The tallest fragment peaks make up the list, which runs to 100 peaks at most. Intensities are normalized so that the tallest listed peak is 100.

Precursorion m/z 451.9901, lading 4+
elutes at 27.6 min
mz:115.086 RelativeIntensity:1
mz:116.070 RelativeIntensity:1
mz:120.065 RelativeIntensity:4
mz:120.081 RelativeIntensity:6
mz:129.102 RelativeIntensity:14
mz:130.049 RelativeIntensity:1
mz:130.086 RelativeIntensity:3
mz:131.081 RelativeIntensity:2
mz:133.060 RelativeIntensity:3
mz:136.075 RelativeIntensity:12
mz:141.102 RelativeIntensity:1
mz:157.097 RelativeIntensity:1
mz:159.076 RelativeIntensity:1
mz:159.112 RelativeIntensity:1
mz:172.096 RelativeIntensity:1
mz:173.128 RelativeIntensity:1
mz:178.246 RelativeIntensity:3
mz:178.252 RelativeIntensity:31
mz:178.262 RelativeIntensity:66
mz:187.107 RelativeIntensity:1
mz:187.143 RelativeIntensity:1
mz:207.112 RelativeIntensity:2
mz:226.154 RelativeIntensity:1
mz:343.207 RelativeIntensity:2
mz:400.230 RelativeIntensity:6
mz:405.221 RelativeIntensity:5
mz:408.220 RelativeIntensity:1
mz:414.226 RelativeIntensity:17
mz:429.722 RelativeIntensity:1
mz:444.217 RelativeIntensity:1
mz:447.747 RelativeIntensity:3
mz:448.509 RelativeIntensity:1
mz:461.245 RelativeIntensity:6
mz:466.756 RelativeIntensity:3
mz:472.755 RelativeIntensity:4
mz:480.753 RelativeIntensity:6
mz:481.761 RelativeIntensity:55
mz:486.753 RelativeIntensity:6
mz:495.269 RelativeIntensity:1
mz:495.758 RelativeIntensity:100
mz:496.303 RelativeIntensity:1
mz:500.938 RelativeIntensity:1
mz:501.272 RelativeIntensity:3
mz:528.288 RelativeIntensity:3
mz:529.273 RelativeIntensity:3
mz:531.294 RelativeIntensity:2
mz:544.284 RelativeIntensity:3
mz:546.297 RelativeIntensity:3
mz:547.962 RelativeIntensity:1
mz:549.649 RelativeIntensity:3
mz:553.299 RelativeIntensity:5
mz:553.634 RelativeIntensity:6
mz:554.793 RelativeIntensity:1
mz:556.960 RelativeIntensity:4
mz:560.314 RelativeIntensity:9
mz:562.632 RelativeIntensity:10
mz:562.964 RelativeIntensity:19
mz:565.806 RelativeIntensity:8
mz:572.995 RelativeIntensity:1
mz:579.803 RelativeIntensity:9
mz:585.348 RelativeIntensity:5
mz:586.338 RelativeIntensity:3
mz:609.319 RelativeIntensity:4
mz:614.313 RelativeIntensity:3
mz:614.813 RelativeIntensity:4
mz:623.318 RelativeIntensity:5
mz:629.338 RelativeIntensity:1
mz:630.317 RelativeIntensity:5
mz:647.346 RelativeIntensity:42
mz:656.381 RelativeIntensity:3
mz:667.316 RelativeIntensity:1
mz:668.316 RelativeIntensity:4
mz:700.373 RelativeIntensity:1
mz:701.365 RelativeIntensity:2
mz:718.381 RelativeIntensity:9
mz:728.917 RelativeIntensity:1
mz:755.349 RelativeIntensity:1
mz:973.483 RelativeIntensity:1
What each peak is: y1 +T 120.065, y4 +RAN 461.245, y5 +V 560.314, y6 +S 647.346, y7 +A 718.381, y8 2+ +P 408.220, b8 2+ 414.226, b9 2+ +Y 495.758, b10 2+ +P 544.284, b11 2+ +A 579.803, b12 2+ +S 623.318, b14 3+ +VR 500.938, b16 3+ +AN 562.632, y4-NH3 444.217, y6-H2O 629.338, y6-NH3 630.317, y7-H2O 700.373, y12-H2O 2+ 609.319, b8-H2O 2+ 405.221, b9-NH3 973.483, b9-H2O 2+ 486.753, b12-H2O 2+ 614.313, int. AS-CO 131.081, int. AS 159.076, int. VS-CO 159.112, int. VS 187.107, int. SVR 343.207, Imm-Y 136.075, b16 3+ M+1 562.964
Ranked matches:
#1 AERGRAVSYPASVRANT, near certain
Modified residues: none; Monoisotopic mass: 1803.9340 Da; Error: -1.5 ppm; Matched intensity: 50%; Bonds covered: 8 of 16; Measured neutral mass: 1803.931 Da

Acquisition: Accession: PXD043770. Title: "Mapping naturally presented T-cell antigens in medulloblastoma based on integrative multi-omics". Sample organism: Homo sapiens. The sample: material: brain tumor tissue; clinical group: medulloblastoma; extract: HLA class II immunoprecipitation (Tü39 and L243). Take into account that no protease digestion was applied to these peptides. Instrument and fragmentation method: Orbitrap Fusion Lumos, HCD.